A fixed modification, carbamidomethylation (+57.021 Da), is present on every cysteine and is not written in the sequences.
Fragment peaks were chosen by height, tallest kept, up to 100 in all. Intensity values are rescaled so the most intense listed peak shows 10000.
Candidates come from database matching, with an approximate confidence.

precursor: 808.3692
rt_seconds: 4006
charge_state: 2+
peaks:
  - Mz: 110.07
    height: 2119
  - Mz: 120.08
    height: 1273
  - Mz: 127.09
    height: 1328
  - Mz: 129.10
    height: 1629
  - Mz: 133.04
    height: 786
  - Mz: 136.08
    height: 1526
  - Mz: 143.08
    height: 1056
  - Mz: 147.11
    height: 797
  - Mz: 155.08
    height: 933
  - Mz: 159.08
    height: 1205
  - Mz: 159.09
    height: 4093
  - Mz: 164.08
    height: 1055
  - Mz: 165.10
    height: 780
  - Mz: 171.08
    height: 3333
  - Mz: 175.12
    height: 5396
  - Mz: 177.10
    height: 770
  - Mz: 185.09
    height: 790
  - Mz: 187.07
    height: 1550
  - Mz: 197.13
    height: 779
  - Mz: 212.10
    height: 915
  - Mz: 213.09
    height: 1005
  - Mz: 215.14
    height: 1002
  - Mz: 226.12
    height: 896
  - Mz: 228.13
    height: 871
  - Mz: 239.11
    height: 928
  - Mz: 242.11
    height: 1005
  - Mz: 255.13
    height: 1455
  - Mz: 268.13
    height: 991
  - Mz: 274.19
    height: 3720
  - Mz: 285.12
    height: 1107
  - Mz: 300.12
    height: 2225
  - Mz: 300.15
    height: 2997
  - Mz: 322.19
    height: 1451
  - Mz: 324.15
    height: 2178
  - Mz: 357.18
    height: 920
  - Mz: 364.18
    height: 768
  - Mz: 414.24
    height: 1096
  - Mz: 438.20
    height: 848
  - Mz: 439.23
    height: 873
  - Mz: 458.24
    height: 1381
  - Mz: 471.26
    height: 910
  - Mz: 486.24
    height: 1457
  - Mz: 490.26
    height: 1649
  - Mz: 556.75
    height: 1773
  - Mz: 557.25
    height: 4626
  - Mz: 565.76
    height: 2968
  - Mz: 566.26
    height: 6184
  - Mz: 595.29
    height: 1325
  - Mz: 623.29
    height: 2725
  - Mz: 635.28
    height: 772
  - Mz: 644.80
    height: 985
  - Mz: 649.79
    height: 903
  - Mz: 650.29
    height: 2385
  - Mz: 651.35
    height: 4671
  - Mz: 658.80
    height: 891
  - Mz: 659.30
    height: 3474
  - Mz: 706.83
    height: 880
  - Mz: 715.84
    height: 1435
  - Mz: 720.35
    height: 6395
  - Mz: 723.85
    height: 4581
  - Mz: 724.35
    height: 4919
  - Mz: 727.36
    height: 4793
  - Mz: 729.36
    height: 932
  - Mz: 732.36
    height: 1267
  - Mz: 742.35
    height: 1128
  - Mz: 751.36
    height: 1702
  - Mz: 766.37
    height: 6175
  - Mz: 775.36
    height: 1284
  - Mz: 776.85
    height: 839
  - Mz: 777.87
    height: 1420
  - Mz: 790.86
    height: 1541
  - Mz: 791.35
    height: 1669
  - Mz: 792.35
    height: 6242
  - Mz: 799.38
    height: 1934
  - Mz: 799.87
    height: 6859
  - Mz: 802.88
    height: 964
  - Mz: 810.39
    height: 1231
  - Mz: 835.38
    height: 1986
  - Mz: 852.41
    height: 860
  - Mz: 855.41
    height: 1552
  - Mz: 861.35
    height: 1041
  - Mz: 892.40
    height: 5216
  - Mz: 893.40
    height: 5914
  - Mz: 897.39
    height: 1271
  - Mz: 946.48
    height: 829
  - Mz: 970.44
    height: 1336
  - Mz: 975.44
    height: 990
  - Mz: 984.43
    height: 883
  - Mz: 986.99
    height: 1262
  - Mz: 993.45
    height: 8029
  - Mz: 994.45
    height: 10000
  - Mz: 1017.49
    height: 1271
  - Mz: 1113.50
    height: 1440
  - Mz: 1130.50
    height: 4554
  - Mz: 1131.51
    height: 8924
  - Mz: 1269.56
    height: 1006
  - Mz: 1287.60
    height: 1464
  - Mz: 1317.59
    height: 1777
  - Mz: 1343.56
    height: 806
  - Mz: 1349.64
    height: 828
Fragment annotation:
mz,ion
175.12,y1 +R
274.19,y2 +V
490.26,y4 +SQ[Deamidated]
720.35,y6 +TE
835.38,y7 +D
892.40,y8 +G
993.45,y9 +T
1130.50,y10 +H
565.76,y10 2+
658.80,y11 2+ +W
187.07,b2 +N[Deamidated]A
300.15,b3 +L
486.24,b4 +W
623.29,b5 +H
724.35,b6 +T
975.44,y9-H2O
556.75,y10-H2O 2+
649.79,y11-H2O 2+
742.35,y13-NH3 2+
159.08,a2
458.24,a4
595.29,a5
110.07,imm(H)
159.09,imm(W)
893.40,y8 isotope
994.45,y9 isotope
Suggested sequence: N[Deamidated]ALWHTGDTESQ[Deamidated]VR
Confidence: 95%
Modifications: deamidation on N1 and deamidation on Q12
Molecular formula: C68H102N20O26
Precursor mass error: -2.2 ppm
Share of listed intensity explained: 39%
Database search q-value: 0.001
Species: Homo sapiens

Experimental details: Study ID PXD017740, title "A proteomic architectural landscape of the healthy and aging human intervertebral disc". The biological material was derived from Homo sapiens. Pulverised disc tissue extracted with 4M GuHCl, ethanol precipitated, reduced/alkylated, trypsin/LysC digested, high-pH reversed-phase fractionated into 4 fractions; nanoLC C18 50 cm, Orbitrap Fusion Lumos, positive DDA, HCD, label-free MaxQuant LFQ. Sample details: material: intervertebral disc; extract: 4M guanidine hydrochloride extract, tryptic peptides; fraction: high pH reversed-phase fraction 2. Protease: trypsin. Precursors were fragmented using HCD; instrument: Orbitrap Fusion Lumos.